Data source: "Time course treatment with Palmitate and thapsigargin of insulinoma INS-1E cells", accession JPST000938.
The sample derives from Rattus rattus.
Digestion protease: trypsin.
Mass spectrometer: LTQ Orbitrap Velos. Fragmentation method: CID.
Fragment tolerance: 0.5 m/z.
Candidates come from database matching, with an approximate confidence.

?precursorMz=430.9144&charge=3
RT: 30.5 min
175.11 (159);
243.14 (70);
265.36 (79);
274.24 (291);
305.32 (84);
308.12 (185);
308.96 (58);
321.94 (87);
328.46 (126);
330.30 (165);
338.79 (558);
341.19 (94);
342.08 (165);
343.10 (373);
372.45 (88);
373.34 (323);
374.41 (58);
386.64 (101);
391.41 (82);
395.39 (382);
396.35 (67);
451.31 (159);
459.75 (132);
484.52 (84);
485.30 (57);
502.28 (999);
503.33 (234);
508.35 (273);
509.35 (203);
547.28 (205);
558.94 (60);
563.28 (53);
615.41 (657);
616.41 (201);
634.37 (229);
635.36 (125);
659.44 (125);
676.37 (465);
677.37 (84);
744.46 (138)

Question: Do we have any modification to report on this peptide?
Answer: Yes. Modification list: an iTRAQ 8-plex tag on the N-terminus.

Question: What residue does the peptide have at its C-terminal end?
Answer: R, arginine.

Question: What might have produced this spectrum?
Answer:
- [iTRAQ8plex]-NQELEVVR | 99%

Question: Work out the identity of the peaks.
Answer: y1 (175.11), y2 (274.24), y3 (373.34), y4 (502.28), y5 (615.41), y5 2+ (308.12), y6 (744.46), b2 (547.28), b3 (676.37), b3 2+ (338.79), b4 2+ (395.39), b5 2+ (459.75), b7 2+ (558.94), b3-NH3 (659.44), y3 iso1 (374.41), y4 iso1 (503.33), y5 iso1 (616.41), b3 iso1 (677.37)

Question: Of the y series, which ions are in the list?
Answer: y1, y2, y3, y4, y5 and y6.

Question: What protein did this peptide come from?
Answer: Dynactin subunit 1 (Dctn1, P28023, Rattus norvegicus), residues 398 to 405 (shared; other genes: 1).

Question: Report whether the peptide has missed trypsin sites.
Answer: None present.